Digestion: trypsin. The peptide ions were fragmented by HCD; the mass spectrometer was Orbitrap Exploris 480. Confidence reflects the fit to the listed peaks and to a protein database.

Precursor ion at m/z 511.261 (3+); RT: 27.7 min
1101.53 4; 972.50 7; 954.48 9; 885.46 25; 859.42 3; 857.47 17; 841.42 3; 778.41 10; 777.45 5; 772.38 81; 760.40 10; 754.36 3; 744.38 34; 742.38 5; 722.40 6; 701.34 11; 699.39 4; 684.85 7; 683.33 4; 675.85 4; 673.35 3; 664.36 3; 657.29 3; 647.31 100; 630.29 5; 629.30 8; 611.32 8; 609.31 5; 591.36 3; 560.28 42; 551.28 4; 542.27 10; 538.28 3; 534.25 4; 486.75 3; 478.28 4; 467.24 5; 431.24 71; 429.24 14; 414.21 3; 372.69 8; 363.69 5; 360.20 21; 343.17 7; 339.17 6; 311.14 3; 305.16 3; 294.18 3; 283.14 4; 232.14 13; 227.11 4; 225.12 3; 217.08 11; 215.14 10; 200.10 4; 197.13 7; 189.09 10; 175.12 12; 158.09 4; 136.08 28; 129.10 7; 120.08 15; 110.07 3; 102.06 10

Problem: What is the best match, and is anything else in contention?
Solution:
- YFRFSALSEAQGR - almost certain

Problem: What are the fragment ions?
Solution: 102.06 = immonium E, 120.08 = immonium F, 136.08 = immonium Y, 158.09 = y1-NH3, 175.12 = y1, 189.09 = internal SE-CO, 200.10 = internal AQ, 217.08 = internal SE, 232.14 = y2, 283.14 = a2, 311.14 = b2, 343.17 = y3-NH3, 360.20 = y3, 414.21 = y4-NH3, 431.24 = y4, 467.24 = b3, 486.75 = b8^2, 538.28 = internal FRFS, 542.27 = y5-H2O, 560.28 = y5, 611.32 = y11^2, 629.30 = y6-H2O, 630.29 = y6-NH3, 647.31 = y6, 673.35 = a5, 675.85 = y12-H2O^2, 683.33 = b5-H2O, 684.85 = y12^2, 701.34 = b5, 742.38 = y7-H2O, 744.38 = a6, 754.36 = b6-H2O, 760.40 = y7, 772.38 = b6, 857.47 = a7, 885.46 = b7, 954.48 = b8-H2O, 972.50 = b8, 1101.53 = b9

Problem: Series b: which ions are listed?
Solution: b2, b3, b5, b6, b7, b8 and b9.

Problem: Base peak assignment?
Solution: The signal at m/z 647.31 corresponds to y6, namely the last 6 residues (SEAQGR), charge 1+.